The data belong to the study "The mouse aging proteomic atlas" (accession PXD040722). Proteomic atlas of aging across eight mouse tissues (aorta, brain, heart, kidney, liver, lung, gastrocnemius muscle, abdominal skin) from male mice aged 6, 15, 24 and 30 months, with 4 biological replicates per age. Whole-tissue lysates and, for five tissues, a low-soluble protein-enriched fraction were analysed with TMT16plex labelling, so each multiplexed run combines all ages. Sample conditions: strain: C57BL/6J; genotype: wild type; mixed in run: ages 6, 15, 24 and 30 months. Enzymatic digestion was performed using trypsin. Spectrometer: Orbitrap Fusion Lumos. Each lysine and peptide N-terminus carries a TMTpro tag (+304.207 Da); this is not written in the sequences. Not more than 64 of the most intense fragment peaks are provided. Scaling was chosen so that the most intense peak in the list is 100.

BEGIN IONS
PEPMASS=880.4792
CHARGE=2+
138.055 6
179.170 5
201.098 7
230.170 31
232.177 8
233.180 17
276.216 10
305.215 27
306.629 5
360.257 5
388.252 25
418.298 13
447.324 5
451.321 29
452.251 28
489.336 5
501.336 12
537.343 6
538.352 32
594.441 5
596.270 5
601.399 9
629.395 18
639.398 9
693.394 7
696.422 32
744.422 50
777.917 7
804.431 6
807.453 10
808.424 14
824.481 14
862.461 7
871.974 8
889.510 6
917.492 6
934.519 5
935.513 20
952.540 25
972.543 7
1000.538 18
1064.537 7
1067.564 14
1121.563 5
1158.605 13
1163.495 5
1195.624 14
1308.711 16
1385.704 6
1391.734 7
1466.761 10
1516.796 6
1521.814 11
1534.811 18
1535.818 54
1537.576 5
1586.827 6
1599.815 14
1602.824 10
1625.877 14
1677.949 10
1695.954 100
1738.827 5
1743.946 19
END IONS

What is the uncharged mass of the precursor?
1758.944 Da, which is the difference m/z − 1.00728 multiplied by 2.

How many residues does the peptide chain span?
A total of 10 residues.

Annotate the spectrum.
| m/z | ion |
|---|---|
| 744.422 | b4-CH4SO |
| 538.352 | y2 |
| 696.422 | y4 |
| 451.321 | y1 |
| 452.251 | b1 |
| 305.215 | intact tag |
| 952.540 | y6 |
| 935.513 | y6-NH3 |
| 1000.538 | b6-CH4SO |
| 629.395 | b3-CH4SO |
| 1308.711 | y9 |
| 1195.624 | y8 |
| 824.481 | y5 |
| 1067.564 | y7 |
| 808.424 | b4 |
| 1158.605 | b8-CH4SO |
| 501.336 | b2-CH4SO |
| 807.453 | y5-NH3 |
| 639.398 | y3 |
| 871.974 | prec-NH3²⁺ |
| 693.394 | b3 |
| 1064.537 | b6 |
| 537.343 | a2 |
| 1121.563 | b7 |

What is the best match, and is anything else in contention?
M[Oxidation]LQDQQGTSK [99%]